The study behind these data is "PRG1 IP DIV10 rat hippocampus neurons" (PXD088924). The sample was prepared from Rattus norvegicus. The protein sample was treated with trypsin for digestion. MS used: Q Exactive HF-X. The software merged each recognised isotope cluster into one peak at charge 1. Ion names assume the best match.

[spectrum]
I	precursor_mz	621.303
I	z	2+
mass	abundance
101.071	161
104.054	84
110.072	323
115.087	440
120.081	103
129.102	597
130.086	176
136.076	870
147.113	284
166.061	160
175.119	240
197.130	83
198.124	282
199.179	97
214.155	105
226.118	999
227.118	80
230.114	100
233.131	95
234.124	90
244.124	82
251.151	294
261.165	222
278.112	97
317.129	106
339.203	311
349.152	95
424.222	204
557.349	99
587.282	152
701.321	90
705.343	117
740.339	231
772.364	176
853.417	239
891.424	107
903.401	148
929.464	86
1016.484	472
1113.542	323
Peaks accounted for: 147.113 = y1; 424.222 = y3; 587.282 = y4; 701.321 = y5; 772.364 = y6; 903.401 = y7; 1016.484 = y8; 226.118 = b2; 339.203 = b3; 129.102 = y1-H2O; 130.086 = y1-NH3; 244.124 = y2-NH3; 198.124 = a2; 278.112 = int(NY); 317.129 = int(MAN); 349.152 = int(ANY); 101.071 = Q immonium; 104.054 = M immonium; 136.076 = Y immonium
Peptide call: PQLMANYYNK, probability 99%
Elemental formula: C56H84N14O16S; Theoretical neutral mass: 1240.5910 Da; Intensity explained: 60%; Cleavages seen: 7 of 9; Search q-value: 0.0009